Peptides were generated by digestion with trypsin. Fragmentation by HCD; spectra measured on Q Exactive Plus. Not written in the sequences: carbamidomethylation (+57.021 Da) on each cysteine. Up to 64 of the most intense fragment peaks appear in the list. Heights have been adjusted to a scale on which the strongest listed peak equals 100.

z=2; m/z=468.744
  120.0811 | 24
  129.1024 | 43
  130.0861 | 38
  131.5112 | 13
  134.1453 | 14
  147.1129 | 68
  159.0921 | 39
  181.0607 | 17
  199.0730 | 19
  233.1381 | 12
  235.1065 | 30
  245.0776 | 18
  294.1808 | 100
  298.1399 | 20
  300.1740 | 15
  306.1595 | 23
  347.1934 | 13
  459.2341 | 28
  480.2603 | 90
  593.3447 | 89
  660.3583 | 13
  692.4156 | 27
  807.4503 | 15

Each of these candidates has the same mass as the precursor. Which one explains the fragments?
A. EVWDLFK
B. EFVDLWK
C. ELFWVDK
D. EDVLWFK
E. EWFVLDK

Candidate D: EDVLWFK.

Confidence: 0.99
Marked peaks:
ion	m/z
imm F	120.0811
y1-H2O	129.1024
y1-NH3	130.0861
y1	147.1129
imm W	159.0921
b2	245.0776
y2	294.1808
y3	480.2603
y4	593.3447
y5	692.4156
y6	807.4503